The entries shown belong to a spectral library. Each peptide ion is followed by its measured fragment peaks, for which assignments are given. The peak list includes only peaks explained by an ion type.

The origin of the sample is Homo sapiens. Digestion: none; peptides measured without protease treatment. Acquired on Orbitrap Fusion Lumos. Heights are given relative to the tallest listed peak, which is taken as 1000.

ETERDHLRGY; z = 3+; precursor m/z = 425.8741
102.055=160 <a1> / 110.072=337 <imm H> / 136.076=347 <imm Y> / 203.104=72 <a2> / 213.088=68 <b2-H2O> / 395.205=197 <y3> /
458.742=109 <y7^2+> / 508.290=465 <y4> / 514.752=75 <y8-NH3^2+> / 613.260=233 <b5-H2O> / 645.352=96 <y5> / 760.377=71 <y6> /
1045.522=445 <y8> / 1094.538=739 <b9> / 1146.569=1000 <y9>
Confidence in the match: almost certain, 99%

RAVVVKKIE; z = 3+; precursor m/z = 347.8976
102.055=57 <imm E> / 130.050=91 <y1-H2O> / 148.061=140 <y1> / 200.151=53 <a2> / 228.146=201 <b2> / 250.658=58 <y4-NH3^2+> /
270.182=38 <internal AVV> / 299.220=371 <a3> / 327.215=1000 <b3> / 356.267=53 <internal VKK> / 370.283=85 <internal KKI> / 389.241=207 <y3> /
398.289=368 <a4> / 426.284=594 <b4> / 497.358=121 <a5> / 517.336=367 <y4> / 525.353=106 <b5> / 616.405=160 <y5> /
653.449=219 <b6> / 894.628=120 <b8> / 1041.680=130 <prec>
Confidence in the match: almost certain, 99%

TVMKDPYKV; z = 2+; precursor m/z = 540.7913
136.076=85 <imm Y> / 173.129=550 <a2> / 201.124=245 <b2> / 246.182=139 <y2> / 375.171=49 <internal MKD> / 389.220=55 <internal PYK> /
504.248=78 <internal KDPY> / 506.299=329 <y4> / 557.277=36 <b5-H2O> / 575.288=323 <b5> / 621.326=95 <y5> / 749.422=152 <y6> /
807.412=42 <a7> / 835.405=227 <b7> / 862.450=40 <y7-H2O> / 880.463=1000 <y7> / 979.532=90 <y8> / 1080.581=955 <prec>
Confidence in the match: almost certain, 99%